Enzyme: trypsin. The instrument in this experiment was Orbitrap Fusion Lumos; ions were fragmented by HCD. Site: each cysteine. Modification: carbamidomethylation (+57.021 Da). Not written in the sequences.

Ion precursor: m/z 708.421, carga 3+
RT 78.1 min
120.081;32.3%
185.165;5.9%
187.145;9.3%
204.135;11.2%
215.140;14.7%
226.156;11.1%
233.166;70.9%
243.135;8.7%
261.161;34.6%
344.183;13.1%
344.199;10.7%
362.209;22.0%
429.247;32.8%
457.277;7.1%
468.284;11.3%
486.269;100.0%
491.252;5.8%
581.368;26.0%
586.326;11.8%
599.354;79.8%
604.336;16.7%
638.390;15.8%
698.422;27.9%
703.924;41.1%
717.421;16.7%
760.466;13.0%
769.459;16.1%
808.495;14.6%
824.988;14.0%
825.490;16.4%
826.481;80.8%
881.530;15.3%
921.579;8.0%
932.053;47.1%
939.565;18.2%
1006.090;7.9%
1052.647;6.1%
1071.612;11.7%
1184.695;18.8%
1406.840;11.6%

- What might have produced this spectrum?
  LFTLEIPKELIGAVIGPQGK
Estimated confidence: confident, 99%

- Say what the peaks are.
  y2	204.135
y4	429.247
y5	486.269
y6	599.354
y7	698.422
y8	769.459
y9	826.481
y10	939.565
y11	1052.647
y14	1406.840
y14 2+	703.924
y15 2+	760.466
y16 2+	824.988
y17 2+	881.530
y18 2+	932.053
b2	261.161
b3	362.209
b5	604.336
b6	717.421
b9	1071.612
b10	1184.695
b3-H2O	344.199
b5-H2O	586.326
a2	233.166
internal-TL-CO	187.145
internal-TL	215.140
internal-PK	226.156
internal-LE	243.135
internal-TLE	344.183
internal-EIPK	468.284
internal-FTLE	491.252
internal-PKELI	581.368
internal-PKELIG	638.390
F immonium	120.081
y16 2+ isotope	825.490

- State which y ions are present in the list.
  y2, y4, y5, y6, y7, y8, y9, y10, y11, y14, y15, y16, y17 and y18.